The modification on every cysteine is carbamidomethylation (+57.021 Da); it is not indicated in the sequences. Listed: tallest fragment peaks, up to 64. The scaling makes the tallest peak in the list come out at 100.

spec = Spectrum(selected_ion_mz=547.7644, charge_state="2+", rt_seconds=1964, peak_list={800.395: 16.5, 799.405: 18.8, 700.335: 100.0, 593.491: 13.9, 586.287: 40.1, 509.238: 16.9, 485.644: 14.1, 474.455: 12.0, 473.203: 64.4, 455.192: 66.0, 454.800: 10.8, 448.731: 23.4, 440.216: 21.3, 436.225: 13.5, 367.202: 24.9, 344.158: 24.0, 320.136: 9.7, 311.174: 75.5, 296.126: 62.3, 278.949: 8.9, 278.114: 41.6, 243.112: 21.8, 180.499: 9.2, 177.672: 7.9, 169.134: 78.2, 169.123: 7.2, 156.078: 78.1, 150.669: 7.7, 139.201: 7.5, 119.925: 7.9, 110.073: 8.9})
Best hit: (pyro)-QSPVNIETSH
Est. probability: 0.99
Chemical formula: C46H71N13O18 | Measured neutral mass: 1093.514 Da | Residues the ladder does not order: Q1-S2
Identified fragments: imm H 110.073 | y1 156.078 | y2 243.112 | b3-H2O 278.114 | b3 296.126 | int(PVN) 311.174 | y3 344.158 | y8-NH3++ 440.216 | y8++ 448.731 | y4-H2O 455.192 | y4 473.203 | b5 509.238 | y5 586.287 | y6 700.335 | y7 799.405

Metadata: Source organism: Homo sapiens. Fragmentation was carried out by HCD.